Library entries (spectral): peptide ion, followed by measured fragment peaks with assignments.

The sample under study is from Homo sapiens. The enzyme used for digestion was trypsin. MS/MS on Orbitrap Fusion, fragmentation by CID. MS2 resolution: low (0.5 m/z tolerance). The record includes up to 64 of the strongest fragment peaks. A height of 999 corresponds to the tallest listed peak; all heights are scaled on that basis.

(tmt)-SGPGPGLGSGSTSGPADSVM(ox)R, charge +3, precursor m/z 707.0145
396.50,103
398.51,106
424.95,40
427.00,97
470.60,49
473.41,34
490.13,163
499.19,83 (b10++)
508.32,112
509.35,36
519.62,33
528.80,78
533.75,74
542.70,95 (b11++)
544.55,52
562.52,56
570.54,45
574.80,60
575.53,49
584.12,299
591.20,45
593.12,50
618.67,160
623.34,70
627.71,440 (b13-H2O++)
636.49,80
638.27,33
647.14,158
654.00,44
656.19,248
663.20,58
665.19,91 (b14++ or b6-NH3+)
675.36,270
680.54,76
682.42,64
683.43,38
686.43,97
689.39,237
695.30,999
696.58,43
698.30,53
720.00,38
740.29,48
749.09,66
750.06,76
755.90,38
784.90,91
791.29,240 (y7+)
792.36,116 (y7+ iso1)
795.31,132 (b7+)
796.33,75
797.51,57
805.20,37
806.60,104 (b17++)
848.22,313 (y8+)
849.27,197 (y8+ iso1)
850.50,64
852.32,43 (b8+)
890.80,64
935.20,149 (y9+)
936.47,115
939.23,42
972.98,34
996.26,35
Certainty: 99%

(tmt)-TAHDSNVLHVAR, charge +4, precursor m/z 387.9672
190.07,83
230.21,189
241.81,213
246.21,100 (y2+)
248.15,118
256.21,155
257.17,192
270.30,237 (b3++ or y7+++)
296.16,95
300.97,59
303.05,58
305.46,63
312.29,58
327.84,319 (b4++)
342.31,139
343.73,92
345.22,449 (y3+)
346.50,129
348.75,62
353.06,81
354.97,55
356.16,255
357.32,51
358.14,53
360.10,183
361.19,84
363.75,201
366.16,112
367.46,87
370.16,214
371.45,383 (b5++)
372.56,97
373.65,152
375.35,197
376.31,825
377.38,197
379.16,420
380.71,55
382.33,758
398.25,161
402.24,368 (b2+)
403.13,77 (b2+ iso1)
419.36,136
428.40,476 (b6++)
430.99,109
435.06,147
444.32,70
448.47,223 (y8++)
454.89,69
464.18,526 (y4-H2O+)
465.72,60
469.16,105
473.29,51
477.91,999 (b7++)
482.30,381 (y4+)
483.61,110
496.95,92
505.76,772 (y9++)
511.51,70
513.29,84
519.37,856
534.48,186 (b8++)
586.33,157
595.38,97 (y5+)
Certainty: 99%

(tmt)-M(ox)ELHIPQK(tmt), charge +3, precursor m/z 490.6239
230.27,43
300.38,36
301.27,321 (y3++)
338.30,37
343.35,47
357.85,72 (y4++)
364.97,88
376.28,149 (y1+)
377.23,108
378.90,435 (b4++)
399.97,33
402.26,45
403.10,45
414.63,128
421.44,64
425.31,76
426.20,68
434.64,37
435.48,242 (b5++)
437.60,34
440.18,45
441.15,47
445.08,38
447.10,43
449.26,37
450.68,33
452.16,43
454.90,175
458.30,248
460.24,40
461.13,56
462.24,143
463.48,70
464.35,73
465.40,42
467.02,42
468.27,68
469.44,424
471.17,140
472.29,50
473.20,108
474.52,121
476.12,999
478.43,133
479.33,134
480.15,86
481.64,285
482.95,36 (y6++)
484.64,197 (precursor-H2O+++)
504.53,53
506.22,47 (b2+)
530.30,85
547.22,36
548.01,60
565.31,36
601.40,410 (y3+)
602.52,67 (y3+ iso1)
643.34,36
648.87,39
656.61,35
658.05,156
714.34,45 (y4+)
756.27,64 (b4+)
869.27,85
Certainty: 98%

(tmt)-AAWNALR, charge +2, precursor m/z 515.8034
175.14,109 (y1+)
230.26,182
237.41,50
273.20,50 (a1+)
301.24,91 (b1+)
336.78,48
355.84,301
364.56,58
372.20,142 (b2+)
376.34,146
380.79,214
413.43,119
429.80,49
436.53,76
456.48,64
458.59,52
473.36,193 (y4+)
474.41,112
475.40,59
476.41,59
479.10,71
480.26,184
483.73,85
484.88,274
487.31,61
489.01,130
491.46,256
492.88,86
493.61,102
494.63,137
495.80,365
497.83,294
500.49,420
502.18,382
503.99,152
505.03,67
506.85,999 (precursor-H2O++)
509.84,103
522.60,50
527.75,57
536.30,112
537.18,88
558.30,62 (b3+)
560.34,54
585.94,79
594.93,156
600.93,57
623.55,70
659.28,104 (y5+)
672.32,191 (b4+)
694.93,465
696.48,139
730.31,120 (y6+)
743.28,371 (b5+)
744.35,64 (b5+ iso1)
787.39,75
801.32,89
836.22,112
856.45,320 (b6+)
872.27,216
873.31,200
874.27,161
875.25,115
876.35,149
Certainty: 99%